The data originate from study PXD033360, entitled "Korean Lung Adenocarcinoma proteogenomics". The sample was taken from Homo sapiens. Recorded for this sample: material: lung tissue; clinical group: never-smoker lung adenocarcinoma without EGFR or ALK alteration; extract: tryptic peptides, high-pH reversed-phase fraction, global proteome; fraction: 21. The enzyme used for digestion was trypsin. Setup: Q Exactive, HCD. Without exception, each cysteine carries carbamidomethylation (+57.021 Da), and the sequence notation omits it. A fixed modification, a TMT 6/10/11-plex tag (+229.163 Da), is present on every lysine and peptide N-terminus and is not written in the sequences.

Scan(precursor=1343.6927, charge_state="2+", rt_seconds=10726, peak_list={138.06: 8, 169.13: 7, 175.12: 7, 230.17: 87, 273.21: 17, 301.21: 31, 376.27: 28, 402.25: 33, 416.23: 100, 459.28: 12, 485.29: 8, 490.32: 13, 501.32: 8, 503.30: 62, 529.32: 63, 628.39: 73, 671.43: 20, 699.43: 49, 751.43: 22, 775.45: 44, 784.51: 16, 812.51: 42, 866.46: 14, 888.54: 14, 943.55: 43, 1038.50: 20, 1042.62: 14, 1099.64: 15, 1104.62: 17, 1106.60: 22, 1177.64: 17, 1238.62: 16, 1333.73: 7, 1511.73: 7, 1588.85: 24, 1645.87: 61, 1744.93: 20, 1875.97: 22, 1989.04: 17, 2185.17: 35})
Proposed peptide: ADIVFLTDASWSIGDDNFNK - confident
Chemical formula: C116[13C]8H186N26[15N]2O38 | Calculated monoisotopic mass: 2685.3692 Da | Mass error: +0.6 ppm | Explained intensity: 51% | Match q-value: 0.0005 | From protein: Collagen alpha-1(XII) chain (COL12A1, Q99715) | Residues: 2322-2341 | Species: Homo sapiens
Ion assignments:
mz,ion
376.27,y1
490.32,y2
751.43,y4
866.46,y5
1038.50,y7
1238.62,y9
1511.73,y11
301.21,b1
416.23,b2
529.32,b3
628.39,b4
775.45,b5
888.54,b6
1104.62,b8
273.21,a1
501.32,a3
230.17,whole tag